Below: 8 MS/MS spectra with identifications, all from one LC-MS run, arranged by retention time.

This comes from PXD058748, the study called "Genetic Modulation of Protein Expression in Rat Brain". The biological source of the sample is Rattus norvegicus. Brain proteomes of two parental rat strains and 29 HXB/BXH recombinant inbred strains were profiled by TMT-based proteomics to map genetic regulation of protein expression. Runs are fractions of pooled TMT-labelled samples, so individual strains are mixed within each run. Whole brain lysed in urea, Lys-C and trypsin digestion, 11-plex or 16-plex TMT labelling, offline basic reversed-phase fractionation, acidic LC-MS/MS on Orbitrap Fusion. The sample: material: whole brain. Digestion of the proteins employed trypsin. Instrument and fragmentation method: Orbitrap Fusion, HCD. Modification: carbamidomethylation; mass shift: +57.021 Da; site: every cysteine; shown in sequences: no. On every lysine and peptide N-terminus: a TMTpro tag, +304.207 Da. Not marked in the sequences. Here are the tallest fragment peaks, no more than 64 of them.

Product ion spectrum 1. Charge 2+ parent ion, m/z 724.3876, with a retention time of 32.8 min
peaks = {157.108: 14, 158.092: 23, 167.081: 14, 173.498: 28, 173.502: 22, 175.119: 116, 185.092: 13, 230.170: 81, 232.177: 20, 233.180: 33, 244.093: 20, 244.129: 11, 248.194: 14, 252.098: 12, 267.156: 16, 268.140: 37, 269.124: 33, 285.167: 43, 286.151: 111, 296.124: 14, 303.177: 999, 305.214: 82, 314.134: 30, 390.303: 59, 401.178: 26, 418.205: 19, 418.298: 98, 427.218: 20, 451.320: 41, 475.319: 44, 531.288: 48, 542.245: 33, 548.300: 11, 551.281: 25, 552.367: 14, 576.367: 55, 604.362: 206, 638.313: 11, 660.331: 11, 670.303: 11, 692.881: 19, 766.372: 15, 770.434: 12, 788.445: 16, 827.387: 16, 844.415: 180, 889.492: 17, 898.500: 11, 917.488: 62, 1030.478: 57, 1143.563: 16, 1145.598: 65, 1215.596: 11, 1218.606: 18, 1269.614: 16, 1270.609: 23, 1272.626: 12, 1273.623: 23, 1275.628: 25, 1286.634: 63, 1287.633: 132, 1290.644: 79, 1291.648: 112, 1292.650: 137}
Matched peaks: y1 (175.119), y2 (303.177), y3 (418.205), y4 (531.288), y5 (660.331), y7 (844.415), y9 (1030.478), b1 (418.298), b2 (475.319), b3 (604.362), b5 (788.445), b6 (917.488), b8 (1145.598), y1-H2O (157.108), y1-NH3 (158.092), y2-H2O (285.167), y2-NH3 (286.151), y3-NH3 (401.178), y7-NH3 (827.387), b5-H2O (770.434), a1 (390.303), a3 (576.367), a6 (889.492), int(PS-H2O) (167.081), int(PS) (185.092), int(DQ) (244.093), int(EPS-H2O) (296.124), int(EPS) (314.134), int(PSEI) (427.218), int(PSEID) (542.245), int(PSEIDQ) (670.303), cleaved tag (305.214)
Top hit: LGEPSEIDQR
Confidence: high

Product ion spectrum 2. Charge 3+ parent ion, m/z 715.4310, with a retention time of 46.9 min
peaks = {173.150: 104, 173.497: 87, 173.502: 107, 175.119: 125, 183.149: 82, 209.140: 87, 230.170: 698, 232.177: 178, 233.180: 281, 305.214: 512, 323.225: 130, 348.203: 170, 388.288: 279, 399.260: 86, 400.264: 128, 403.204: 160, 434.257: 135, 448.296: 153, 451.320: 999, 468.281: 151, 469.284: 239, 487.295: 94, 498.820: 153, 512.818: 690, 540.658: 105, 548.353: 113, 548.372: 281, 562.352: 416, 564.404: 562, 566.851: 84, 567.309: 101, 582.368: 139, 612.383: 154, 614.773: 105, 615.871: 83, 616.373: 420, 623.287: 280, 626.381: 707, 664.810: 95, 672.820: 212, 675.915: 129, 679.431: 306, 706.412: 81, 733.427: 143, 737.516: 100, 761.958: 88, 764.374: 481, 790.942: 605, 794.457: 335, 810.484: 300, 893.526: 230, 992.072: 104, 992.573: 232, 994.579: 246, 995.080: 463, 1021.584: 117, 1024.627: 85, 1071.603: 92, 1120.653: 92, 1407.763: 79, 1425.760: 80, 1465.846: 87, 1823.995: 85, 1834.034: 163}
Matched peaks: y1 (451.320), y2 (564.404), y3 (679.431), y4 (794.457), y5 (893.526), y6 (1021.584), y7 (1120.653), y10 (1407.763), b1 (737.516), b3 2+ (448.296), b4 (1024.627), b4 2+ (512.818), b5 2+ (562.352), b6 2+ (626.381), b7 2+ (675.915), b8 (1465.846), b8 2+ (733.427), b9 2+ (790.942), cleaved tag (305.214)
Top hit: KGTEVQVDDIK
Confidence: high

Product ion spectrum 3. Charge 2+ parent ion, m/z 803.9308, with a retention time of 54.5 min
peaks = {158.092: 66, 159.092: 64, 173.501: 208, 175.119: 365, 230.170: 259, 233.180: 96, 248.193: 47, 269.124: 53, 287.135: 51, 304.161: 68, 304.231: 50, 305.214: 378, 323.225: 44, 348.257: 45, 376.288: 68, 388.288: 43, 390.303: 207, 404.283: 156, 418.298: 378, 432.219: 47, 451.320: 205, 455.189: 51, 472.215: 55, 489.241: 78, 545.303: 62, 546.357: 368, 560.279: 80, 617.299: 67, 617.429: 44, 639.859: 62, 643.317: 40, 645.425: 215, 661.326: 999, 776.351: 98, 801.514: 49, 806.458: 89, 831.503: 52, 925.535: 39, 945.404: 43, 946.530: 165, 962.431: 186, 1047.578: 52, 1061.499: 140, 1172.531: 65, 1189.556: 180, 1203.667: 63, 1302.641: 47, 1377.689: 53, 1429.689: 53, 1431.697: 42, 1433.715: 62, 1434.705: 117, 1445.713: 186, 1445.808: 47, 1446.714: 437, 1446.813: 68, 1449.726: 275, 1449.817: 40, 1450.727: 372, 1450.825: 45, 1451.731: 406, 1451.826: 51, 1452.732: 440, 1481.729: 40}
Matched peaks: y1 (175.119), y2 (304.161), y3 (432.219), y4 (489.241), y5 (560.279), y6 (661.326), y7 (776.351), y8 (962.431), y9 (1061.499), y10 (1189.556), b1 (418.298), b2 (546.357), b3 (645.425), b4 (831.503), b5 (946.530), b6 (1047.578), y1-NH3 (158.092), y2-NH3 (287.135), y4-NH3 (472.215), y6-H2O (643.317), y8-NH3 (945.404), y10-NH3 (1172.531), a1 (390.303), a3 (617.429), imm W (159.092), cleaved tag (305.214)
Top hit: LQVWDTAGQER
Confidence: high

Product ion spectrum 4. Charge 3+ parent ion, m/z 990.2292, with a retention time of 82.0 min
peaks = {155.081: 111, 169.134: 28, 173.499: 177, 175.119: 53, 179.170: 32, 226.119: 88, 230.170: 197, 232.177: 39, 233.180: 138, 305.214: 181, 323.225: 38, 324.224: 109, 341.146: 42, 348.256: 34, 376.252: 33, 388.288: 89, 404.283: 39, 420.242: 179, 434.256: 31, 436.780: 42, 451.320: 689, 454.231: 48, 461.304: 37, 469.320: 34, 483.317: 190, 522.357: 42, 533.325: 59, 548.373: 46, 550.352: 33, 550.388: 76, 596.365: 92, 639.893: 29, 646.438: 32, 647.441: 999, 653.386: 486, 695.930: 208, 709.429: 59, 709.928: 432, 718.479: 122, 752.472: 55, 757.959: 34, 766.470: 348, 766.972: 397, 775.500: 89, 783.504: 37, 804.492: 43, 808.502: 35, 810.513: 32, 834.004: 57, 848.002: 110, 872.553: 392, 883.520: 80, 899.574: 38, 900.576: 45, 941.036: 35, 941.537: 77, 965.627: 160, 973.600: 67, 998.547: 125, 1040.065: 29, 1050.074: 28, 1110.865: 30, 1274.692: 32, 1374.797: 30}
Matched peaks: y1 (451.320), y2 (550.388), y3 (647.441), y3 2+ (324.224), y4 (718.479), y5 (775.500), y6 (872.553), y6 2+ (436.780), y7 (973.600), y10 (1274.692), b1 (420.242), b2 (533.325), b3 (965.627), b3 2+ (483.317), b5 2+ (596.365), b6 2+ (653.386), b7 2+ (709.928), b8 2+ (766.470), b9 2+ (848.002), b10 2+ (883.520), b11 2+ (941.036), b12 2+ (998.547), b8-NH3 2+ (757.959), b13-H2O 2+ (1040.065), int(PG) (155.081), int(PGA) (226.119), int(PEN) (341.146), int(PENI) (454.231), cleaved tag (305.214), b8 2+ M+1 (766.972), b11 2+ M+1 (941.537)
Top hit: DLKPENILYADDTPGAPVK
Confidence: high

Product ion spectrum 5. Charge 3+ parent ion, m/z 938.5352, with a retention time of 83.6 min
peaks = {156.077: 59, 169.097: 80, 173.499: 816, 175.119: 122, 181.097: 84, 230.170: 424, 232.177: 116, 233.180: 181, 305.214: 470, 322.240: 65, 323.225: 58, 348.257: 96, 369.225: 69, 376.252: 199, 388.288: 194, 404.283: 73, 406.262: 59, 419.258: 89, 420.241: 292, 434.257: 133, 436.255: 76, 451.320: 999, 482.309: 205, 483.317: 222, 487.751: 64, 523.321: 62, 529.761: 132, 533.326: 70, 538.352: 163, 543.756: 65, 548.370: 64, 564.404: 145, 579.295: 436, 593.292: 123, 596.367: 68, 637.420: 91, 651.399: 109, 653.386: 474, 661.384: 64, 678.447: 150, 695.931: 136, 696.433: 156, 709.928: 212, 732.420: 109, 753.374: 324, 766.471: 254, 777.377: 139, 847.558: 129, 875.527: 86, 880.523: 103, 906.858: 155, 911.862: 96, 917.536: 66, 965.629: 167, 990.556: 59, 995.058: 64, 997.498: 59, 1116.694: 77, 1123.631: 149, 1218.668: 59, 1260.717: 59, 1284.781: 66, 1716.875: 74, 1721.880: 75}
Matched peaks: y1 (451.320), y2 (564.404), y3 (678.447), b1 (420.241), b2 (533.326), b3 (965.629), b3 2+ (483.317), b5 2+ (596.367), b6 2+ (653.386), b7 2+ (709.928), b8 2+ (766.471), b10 2+ (880.523), b12 2+ (995.058), y5-CH4SO (875.527), y6-CH4SO (990.556), y8-CH4SO (1218.668), cleaved tag (305.214)
Top hit: DLKPENILLDDNM[+15.9949]NIK
Confidence: high

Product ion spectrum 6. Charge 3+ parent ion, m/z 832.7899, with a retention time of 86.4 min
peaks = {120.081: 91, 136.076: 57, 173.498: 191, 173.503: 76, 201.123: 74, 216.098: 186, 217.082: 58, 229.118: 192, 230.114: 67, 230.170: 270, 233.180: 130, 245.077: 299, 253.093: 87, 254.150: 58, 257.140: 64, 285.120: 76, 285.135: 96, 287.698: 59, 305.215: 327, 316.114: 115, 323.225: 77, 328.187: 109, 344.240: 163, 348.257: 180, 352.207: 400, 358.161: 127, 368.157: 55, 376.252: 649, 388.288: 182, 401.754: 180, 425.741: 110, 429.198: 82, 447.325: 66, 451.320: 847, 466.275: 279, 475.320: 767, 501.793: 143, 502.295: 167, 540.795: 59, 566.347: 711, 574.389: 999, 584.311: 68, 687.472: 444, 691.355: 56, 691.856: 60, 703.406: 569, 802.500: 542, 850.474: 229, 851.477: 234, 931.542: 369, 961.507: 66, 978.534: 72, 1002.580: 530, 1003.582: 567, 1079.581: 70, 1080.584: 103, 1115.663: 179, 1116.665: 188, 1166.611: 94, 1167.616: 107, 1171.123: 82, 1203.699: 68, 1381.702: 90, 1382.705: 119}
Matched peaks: y1 (451.320), y2 (566.347), y3 (703.406), y3 2+ (352.207), y4 (850.474), y4 2+ (425.741), y5 (978.534), y6 (1079.581), y7 (1166.611), y9 (1381.702), y9 2+ (691.355), b1 (376.252), b2 (475.320), b3 (574.389), b4 (687.472), b5 (802.500), b6 (931.542), b7 (1002.580), b8 (1115.663), y5-NH3 (961.507), a1 (348.257), a2 (447.325), int(IS) (201.123), int(SQ) (216.098), int(DE-CO) (217.082), int(LD) (229.118), int(TQ) (230.114), int(DE) (245.077), int(HD) (253.093), int(FH-CO) (257.140), int(FH) (285.135), int(DEA) (316.114), int(VLD) (328.187), int(LDE) (358.161), int(LDEA) (429.198), imm F (120.081), cleaved tag (305.215), y9 2+ M+1 (691.856), y4 M+1 (851.477), b7 M+1 (1003.582), b8 M+1 (1116.665), y7 M+1 (1167.616), y9 M+1 (1382.705)
Top hit: AVVLDEAISQSTQFHDK
Confidence: high

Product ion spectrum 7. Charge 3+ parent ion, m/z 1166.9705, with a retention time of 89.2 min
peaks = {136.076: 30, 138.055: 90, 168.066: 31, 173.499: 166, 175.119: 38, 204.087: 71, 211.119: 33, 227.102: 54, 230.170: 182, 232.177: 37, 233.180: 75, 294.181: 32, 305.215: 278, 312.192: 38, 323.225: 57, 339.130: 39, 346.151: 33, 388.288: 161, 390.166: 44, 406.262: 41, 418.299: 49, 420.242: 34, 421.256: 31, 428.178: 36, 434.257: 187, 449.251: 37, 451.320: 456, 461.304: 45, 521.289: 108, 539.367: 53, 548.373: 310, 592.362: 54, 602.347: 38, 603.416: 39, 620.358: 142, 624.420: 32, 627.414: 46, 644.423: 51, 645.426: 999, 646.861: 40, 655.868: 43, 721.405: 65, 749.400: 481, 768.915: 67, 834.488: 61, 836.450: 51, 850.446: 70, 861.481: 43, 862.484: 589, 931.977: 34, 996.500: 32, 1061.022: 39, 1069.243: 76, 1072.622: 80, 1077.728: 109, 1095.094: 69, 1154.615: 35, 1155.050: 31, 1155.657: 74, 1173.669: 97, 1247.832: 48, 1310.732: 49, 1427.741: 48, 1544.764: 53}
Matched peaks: y1 (451.320), y2 (548.373), y3 (645.426), y4 (1077.728), y4 2+ (539.367), y6 (1247.832), y6 2+ (624.420), y13 2+ (1095.094), b1 (434.257), b2 (521.289), b3 (620.358), b4 (749.400), b5 (862.484), b7 (1072.622), b8 (1173.669), b9 (1310.732), b9 2+ (655.868), b11 2+ (768.915), b12 2+ (850.446), b13 2+ (931.977), b14 2+ (996.500), b15 2+ (1061.022), b17 2+ (1155.050), b19 2+ (1427.741), y3-H2O (627.414), y14-H2O 2+ (1154.615), b3-H2O (602.347), b8-H2O (1155.657), b9-H2O 2+ (646.861), a1 (406.262), a3 (592.362), a4 (721.405), a5 (834.488), int(PE) (227.102), int(PLT-H2O) (294.181), int(PLT) (312.192), int(PEY) (390.166), int(PLTH) (449.251), int(GIK) (603.416), imm Y (136.076), cleaved tag (305.215)
Top hit: ESVELPLTHPEYYEEMGIKPPK
Confidence: high

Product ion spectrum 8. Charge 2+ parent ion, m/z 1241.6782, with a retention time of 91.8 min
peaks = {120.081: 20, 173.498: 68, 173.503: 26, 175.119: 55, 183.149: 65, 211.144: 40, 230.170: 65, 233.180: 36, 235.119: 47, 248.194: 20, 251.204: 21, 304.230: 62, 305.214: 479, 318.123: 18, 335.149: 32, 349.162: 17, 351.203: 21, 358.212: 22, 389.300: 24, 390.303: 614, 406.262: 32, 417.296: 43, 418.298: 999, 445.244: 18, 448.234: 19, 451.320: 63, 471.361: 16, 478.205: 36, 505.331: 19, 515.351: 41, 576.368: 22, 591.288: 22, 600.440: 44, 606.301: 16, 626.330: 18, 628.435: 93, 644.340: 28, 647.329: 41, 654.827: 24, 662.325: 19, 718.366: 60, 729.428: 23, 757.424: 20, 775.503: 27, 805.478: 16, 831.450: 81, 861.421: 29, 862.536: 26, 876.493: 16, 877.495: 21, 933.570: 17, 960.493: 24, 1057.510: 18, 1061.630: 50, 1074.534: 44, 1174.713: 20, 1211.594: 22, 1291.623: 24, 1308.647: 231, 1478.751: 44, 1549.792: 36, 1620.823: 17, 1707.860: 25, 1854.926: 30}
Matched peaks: y1 (175.119), y2 (335.149), y3 (448.234), y5 (647.329), y6 (718.366), y7 (831.450), y8 (960.493), y9 (1074.534), y10 (1211.594), y10 2+ (606.301), y11 (1308.647), y11 2+ (654.827), y13 (1478.751), y14 (1549.792), y15 (1620.823), y16 (1707.860), y17 (1854.926), b1 (418.298), b2 (515.351), b3 (628.435), b4 (775.503), b5 (862.536), b6 (933.570), b8 (1061.630), b9 (1174.713), y2-NH3 (318.123), y9-NH3 (1057.510), y11-NH3 (1291.623), a1 (390.303), a3 (600.440), int(PI-CO) (183.149), int(PI) (211.144), int(PH) (235.119), int(PHN) (349.162), int(PIF) (358.212), int(PIFS) (445.244), int(PHNE) (478.205), int(PHNEI) (591.288), int(PHNEIA) (662.325), imm F (120.081), cleaved tag (305.214)
Top hit: IPIFSAAGLPHNEIAAQICR
Confidence: high